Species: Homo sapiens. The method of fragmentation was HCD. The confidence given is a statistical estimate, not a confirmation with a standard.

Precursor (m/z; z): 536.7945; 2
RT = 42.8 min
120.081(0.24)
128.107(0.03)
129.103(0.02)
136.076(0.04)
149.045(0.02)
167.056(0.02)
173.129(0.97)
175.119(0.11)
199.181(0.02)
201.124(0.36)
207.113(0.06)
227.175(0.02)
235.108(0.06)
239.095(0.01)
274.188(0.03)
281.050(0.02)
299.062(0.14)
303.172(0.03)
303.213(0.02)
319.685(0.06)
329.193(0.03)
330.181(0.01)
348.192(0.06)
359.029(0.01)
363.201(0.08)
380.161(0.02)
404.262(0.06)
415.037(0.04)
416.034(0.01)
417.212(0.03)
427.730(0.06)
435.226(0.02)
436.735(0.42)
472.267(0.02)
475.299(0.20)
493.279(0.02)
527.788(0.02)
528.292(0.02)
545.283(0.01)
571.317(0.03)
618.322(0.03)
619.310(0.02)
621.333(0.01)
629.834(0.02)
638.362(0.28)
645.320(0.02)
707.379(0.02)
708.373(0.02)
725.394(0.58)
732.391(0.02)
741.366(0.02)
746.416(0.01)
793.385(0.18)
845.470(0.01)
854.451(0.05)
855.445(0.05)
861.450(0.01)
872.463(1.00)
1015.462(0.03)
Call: SIFSYATKR (confidence 99%)
Mods: none
Formula: C49H77N13O14
Calculated monoisotopic mass: 1071.5713 Da
Precursor error: +2.9 ppm
Bonds covered: 8 of 8
Source protein: C-reactive protein (CRP, P02741)
Taxon: Homo sapiens
Explained peaks:
120.081(0.24) imm(F)
128.107(0.03) n/a
129.103(0.02) n/a
136.076(0.04) imm(Y)
149.045(0.02) n/a
167.056(0.02) n/a
173.129(0.97) a2+
175.119(0.11) y1+
199.181(0.02) n/a
201.124(0.36) b2+
207.113(0.06) internal-FS-CO
227.175(0.02) n/a
235.108(0.06) internal-FS
239.095(0.01) n/a
274.188(0.03) n/a
281.050(0.02) n/a
299.062(0.14) n/a
303.172(0.03) n/a
303.213(0.02) y2+
319.685(0.06) y5++
329.193(0.03) n/a
330.181(0.01) b3-H2O+
348.192(0.06) b3+
359.029(0.01) n/a
363.201(0.08) y6++
380.161(0.02) n/a
404.262(0.06) y3+
415.037(0.04) n/a
416.034(0.01) n/a
417.212(0.03) b4-H2O+
427.730(0.06) y7-H2O++
435.226(0.02) b4+
436.735(0.42) y7++
472.267(0.02) n/a
475.299(0.20) y4+
493.279(0.02) y8++
527.788(0.02) precursor-H2O++
528.292(0.02) precursor-H2O++ isotope
545.283(0.01) n/a
571.317(0.03) n/a
618.322(0.03) n/a
619.310(0.02) n/a
621.333(0.01) y5-NH3+
629.834(0.02) n/a
638.362(0.28) y5+
645.320(0.02) n/a
707.379(0.02) y6-H2O+
708.373(0.02) y6-NH3+
725.394(0.58) y6+
732.391(0.02) n/a
741.366(0.02) n/a
746.416(0.01) n/a
793.385(0.18) n/a
845.470(0.01) n/a
854.451(0.05) y7-H2O+
855.445(0.05) y7-NH3+
861.450(0.01) n/a
872.463(1.00) y7+
1015.462(0.03) n/a